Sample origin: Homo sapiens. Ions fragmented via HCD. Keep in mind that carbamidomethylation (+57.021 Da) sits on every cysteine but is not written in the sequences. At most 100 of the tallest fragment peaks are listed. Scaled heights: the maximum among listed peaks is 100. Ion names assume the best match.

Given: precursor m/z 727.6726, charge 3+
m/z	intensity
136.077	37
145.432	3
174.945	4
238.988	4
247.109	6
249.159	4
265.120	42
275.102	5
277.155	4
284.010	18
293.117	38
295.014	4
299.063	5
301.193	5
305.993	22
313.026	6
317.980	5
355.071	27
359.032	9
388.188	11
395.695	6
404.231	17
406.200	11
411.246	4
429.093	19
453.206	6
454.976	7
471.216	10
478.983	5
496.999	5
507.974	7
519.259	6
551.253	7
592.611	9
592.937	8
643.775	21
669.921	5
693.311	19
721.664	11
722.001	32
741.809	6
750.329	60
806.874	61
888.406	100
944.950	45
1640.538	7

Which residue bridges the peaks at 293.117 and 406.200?
Gap of 113.083 observed, consistent with residue mass 113.084 for leucine or isoleucine (L/I).

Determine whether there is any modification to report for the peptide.
No, nothing to report.

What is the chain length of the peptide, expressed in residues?
17 amino acid residues.

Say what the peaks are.
888.406: y14^2; 806.874: y13^2; 750.329: y12^2; 944.950: y15^2; 265.120: a2; 293.117: b2; 136.077: imm(Y); 722.001: precursor-NH3^3; 643.775: y10^2; 693.311: y11^2; 404.231: y3; 388.188: b3-H2O; 721.664: precursor-H2O^3; 406.200: b3; 592.611: y14^3; 551.253: b4-H2O; 453.206: y7^2; 519.259: y4; 741.809: y12-NH3^2; 395.695: y6^2; 275.102: b2-H2O; 277.155: int. YL

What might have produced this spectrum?
EYLYLNVHDEDRDDQTR (very strong)